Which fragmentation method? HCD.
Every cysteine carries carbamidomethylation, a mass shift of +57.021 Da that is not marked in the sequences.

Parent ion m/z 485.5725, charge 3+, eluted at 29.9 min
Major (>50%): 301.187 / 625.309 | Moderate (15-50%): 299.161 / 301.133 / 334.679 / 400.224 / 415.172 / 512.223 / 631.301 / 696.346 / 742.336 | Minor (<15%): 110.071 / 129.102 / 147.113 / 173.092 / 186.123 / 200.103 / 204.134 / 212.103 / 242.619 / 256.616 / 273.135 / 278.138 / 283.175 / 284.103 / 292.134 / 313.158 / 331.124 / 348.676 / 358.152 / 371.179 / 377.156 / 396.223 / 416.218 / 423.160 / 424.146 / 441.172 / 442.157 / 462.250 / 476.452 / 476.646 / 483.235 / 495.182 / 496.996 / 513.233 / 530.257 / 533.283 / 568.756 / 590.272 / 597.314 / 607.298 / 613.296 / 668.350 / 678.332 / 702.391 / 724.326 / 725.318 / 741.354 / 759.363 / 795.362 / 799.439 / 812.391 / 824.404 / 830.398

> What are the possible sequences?
  YHGGPLAQTNDPGK	almost certain

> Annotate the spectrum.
[(110.071, "immonium H"), (129.102, "y1-H2O"), (147.113, "y1"), (186.123, "y2-H2O"), (200.103, "int(AQ)"), (204.134, "y2"), (212.103, "int(GGP)"), (256.616, "b5^2+"), (273.135, "a2"), (283.175, "y3-H2O"), (301.133, "b2"), (301.187, "y3"), (313.158, "b6^2+"), (331.124, "int(TND)"), (348.676, "b7^2+"), (358.152, "b3"), (371.179, "y7-H2O^2+"), (415.172, "b4"), (416.218, "y4"), (512.223, "b5"), (513.233, "y5-NH3"), (530.257, "y5"), (568.756, "b11-H2O^2+"), (597.314, "a6"), (607.298, "b6-H2O"), (613.296, "y6-H2O"), (625.309, "b6"), (631.301, "y6"), (668.350, "a7"), (678.332, "b7-H2O"), (696.346, "b7"), (741.354, "y7-H2O"), (742.336, "y7-NH3"), (759.363, "y7"), (812.391, "y8-H2O"), (824.404, "b8"), (830.398, "y8")]